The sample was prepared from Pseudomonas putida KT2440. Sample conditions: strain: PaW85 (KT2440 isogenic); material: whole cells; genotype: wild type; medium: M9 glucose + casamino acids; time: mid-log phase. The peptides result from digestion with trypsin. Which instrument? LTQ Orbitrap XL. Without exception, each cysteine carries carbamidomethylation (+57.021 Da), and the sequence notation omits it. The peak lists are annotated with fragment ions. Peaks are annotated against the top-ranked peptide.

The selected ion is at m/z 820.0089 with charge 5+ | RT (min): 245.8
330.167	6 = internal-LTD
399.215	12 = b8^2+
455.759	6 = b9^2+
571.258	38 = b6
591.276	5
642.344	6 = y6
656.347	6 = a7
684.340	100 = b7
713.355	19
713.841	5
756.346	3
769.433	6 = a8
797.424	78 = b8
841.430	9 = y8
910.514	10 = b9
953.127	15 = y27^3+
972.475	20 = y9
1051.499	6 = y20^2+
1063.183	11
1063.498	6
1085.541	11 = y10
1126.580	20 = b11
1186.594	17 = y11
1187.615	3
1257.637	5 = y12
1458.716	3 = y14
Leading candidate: RGNDGALILTDLPFMAHATPEQAFANSATLMQAGAHMVK, 0.90
Theoretical neutral mass: 4095.0129 Da | Explained intensity: 88% | Observed mass: 4095.008 Da | Order not shown by the fragments: R1-A6, T10-D11, P13-T19, P20-A25, N26-S27, Q32-A33, G34-K39